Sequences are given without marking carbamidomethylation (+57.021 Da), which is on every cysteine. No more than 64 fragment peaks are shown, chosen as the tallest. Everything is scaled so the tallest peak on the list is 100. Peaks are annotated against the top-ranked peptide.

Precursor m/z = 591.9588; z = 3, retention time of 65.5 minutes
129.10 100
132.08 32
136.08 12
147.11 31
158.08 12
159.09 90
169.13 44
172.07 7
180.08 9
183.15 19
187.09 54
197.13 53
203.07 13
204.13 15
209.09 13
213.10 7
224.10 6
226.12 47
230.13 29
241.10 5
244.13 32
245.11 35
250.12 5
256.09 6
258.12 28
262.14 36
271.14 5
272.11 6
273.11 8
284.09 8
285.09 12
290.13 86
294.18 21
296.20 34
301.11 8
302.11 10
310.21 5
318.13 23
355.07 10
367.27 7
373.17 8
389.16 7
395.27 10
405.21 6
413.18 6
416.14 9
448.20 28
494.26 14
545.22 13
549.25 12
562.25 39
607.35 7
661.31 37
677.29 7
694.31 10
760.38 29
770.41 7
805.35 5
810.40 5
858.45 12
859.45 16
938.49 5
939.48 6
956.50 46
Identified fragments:
147.11 → y1 +K
262.14 → y2 +D
448.20 → y4 +GE
562.25 → y5 +N
661.31 → y6 +V
760.38 → y7 +V
859.45 → y8 +V
956.50 → y9 +P
318.13 → b2 +MW
389.16 → b3 +A
129.10 → y1-H2O
244.13 → y2-H2O
245.11 → y2-NH3
373.17 → y3-H2O
187.09 → y3-H2O++
545.22 → y5-NH3
938.49 → y9-H2O
939.48 → y9-NH3
290.13 → a2
169.13 → internal PV-CO
172.07 → internal NG
197.13 → internal PV
230.13 → internal WA-CO
258.12 → internal WA
271.14 → internal VNG
296.20 → internal PVV
301.11 → internal NGE
302.11 → internal WD
395.27 → internal PVVV
416.14 → internal NGED
159.09 → imm(W)
Candidate peptides:
1) MWAWDKPVVVNGEDK: 99%
Modified residues: none
Formula: C81H120N20O23S
Calculated mass: 1772.8556 Da
Precursor error: -0.6 ppm
Specificity: one end was not made by the enzyme
Order not fixed by the main ion series: M1-W2, W4-K6, G12-E13

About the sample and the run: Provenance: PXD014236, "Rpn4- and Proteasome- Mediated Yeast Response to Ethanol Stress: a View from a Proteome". Organism of origin: Saccharomyces cerevisiae. Baker's yeast strains (wild type, RPN4 deletion, and reduced-proteasome PRE1 promoter mutant) were exposed briefly to ethanol. The proteomes were compared to see how the ubiquitin-proteasome system and Rpn4 shape the ethanol stress response. Sample details: medium: YPD. Cleaved with trypsin. The instrument in this experiment was Q Exactive HF.